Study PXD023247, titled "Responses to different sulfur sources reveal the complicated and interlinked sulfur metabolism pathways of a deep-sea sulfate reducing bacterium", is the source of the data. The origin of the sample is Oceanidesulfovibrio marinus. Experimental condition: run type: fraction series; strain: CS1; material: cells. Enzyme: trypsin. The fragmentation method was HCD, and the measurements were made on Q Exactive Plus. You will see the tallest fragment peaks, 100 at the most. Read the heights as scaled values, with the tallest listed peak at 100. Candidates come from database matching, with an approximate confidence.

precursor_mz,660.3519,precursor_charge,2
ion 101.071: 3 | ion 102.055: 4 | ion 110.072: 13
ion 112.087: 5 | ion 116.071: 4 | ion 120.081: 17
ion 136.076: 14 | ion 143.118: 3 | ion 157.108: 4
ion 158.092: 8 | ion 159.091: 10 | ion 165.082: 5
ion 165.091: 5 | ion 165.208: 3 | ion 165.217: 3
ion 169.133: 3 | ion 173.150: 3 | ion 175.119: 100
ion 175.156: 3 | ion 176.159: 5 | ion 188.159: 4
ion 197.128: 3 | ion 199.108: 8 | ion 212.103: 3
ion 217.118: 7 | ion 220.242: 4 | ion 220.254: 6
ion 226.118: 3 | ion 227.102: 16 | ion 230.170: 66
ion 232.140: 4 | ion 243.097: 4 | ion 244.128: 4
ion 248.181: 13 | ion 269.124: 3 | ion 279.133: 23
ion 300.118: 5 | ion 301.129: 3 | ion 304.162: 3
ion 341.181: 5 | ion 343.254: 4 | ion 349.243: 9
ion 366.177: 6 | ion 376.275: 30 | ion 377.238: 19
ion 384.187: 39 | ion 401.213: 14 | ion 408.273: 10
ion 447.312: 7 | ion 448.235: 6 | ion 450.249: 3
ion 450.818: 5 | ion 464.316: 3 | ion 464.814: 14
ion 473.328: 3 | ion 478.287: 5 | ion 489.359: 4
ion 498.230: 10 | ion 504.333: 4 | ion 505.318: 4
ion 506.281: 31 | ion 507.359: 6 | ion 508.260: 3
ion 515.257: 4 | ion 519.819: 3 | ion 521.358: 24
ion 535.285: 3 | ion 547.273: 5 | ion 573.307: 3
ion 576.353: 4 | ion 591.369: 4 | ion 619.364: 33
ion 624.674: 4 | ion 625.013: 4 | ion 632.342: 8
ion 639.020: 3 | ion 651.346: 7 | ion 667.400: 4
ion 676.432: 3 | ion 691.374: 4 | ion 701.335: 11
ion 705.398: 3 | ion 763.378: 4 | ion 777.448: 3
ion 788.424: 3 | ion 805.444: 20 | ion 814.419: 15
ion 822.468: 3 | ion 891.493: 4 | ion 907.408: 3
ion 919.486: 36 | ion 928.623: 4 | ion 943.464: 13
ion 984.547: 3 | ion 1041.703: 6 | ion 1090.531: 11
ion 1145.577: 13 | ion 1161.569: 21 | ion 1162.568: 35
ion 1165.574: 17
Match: [TMT6plex]-FEIWNPER, 99%
Precursor mass error: +1.5 ppm
Share of listed intensity explained: 55%
Protein match: Transcriptional regulator MraZ (mraZ, A0A6P1ZMY5)
Protein's organism: Oceanidesulfovibrio marinus
Order taken from the database: none
Fragment assignments: {"E immonium": 102.055, "R-NH3 immonium": 112.087, "F immonium": 120.081, "y1-H2O": 157.108, "y1-NH3": 158.092, "W immonium": 159.091, "y1": 175.119, "internal-PE-CO": 199.108, "internal-NP": 212.103, "internal-PE": 227.102, "cleaved tag": 230.170, "internal-WN": 301.129, "y2": 304.162, "a1": 349.243, "b1": 377.238, "y3-NH3": 384.187, "y3": 401.213, "a2": 478.287, "y4-NH3": 498.230, "b2": 506.281, "y4": 515.257, "a3": 591.369, "b3": 619.364, "prec-H2O++": 651.346, "y5": 701.335, "a4": 777.448, "b4": 805.444, "y6": 814.419, "a5": 891.493, "b5": 919.486, "y7": 943.464, "b7": 1145.577}